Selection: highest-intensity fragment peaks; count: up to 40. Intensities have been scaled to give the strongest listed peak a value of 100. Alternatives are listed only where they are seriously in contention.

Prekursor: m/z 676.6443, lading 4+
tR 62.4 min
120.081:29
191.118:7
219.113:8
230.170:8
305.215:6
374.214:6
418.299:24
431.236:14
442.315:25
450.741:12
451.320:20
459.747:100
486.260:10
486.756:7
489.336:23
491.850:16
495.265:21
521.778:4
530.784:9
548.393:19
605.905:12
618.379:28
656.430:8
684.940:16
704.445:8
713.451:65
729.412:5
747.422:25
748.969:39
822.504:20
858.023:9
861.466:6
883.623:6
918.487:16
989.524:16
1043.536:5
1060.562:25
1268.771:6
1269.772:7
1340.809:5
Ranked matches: {"[+304.2071]-IAEENGAAFAGGTDLVK[+304.2071]K[+304.2071]": "99%"}
PTMs: a TMTpro tag on the N-terminus, a TMTpro tag on K17 and a TMTpro tag on K18
Elemental formula: C102[13C]21H202N24[15N]6O36
Calculated monoisotopic mass: 2702.5425 Da
Error: +2.1 ppm
Explained intensity: 70%
Bonds covered: 17 of 17
Protein's organism: Mus musculus
Precursor neutral mass: 2702.548 Da
Order not shown by the fragments: none
What each peak is:
451.320  y1
883.623  y2
442.315  y2²⁺
491.850  y3²⁺
548.393  y4²⁺
605.905  y5²⁺
656.430  y6²⁺
684.940  y7²⁺
713.451  y8²⁺
748.969  y9²⁺
822.504  y10²⁺
858.023  y11²⁺
418.299  b1
489.336  b2
618.379  b3
747.422  b4
861.466  b5
918.487  b6
989.524  b7
1060.562  b8
704.445  y8-H2O²⁺
729.412  b4-H2O
1043.536  b8-NH3
191.118  internal-AF-CO
219.113  internal-AF
120.081  F immonium
305.215  cleaved tag

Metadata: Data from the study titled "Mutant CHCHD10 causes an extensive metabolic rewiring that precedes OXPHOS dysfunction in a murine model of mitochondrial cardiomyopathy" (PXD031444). Sample from Mus musculus. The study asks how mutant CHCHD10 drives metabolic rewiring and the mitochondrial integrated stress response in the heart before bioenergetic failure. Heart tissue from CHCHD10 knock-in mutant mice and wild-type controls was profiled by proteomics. Experimental condition: material: heart. Protease used: trypsin. For these measurements the instrument was Orbitrap Fusion Lumos and fragmentation was done by HCD.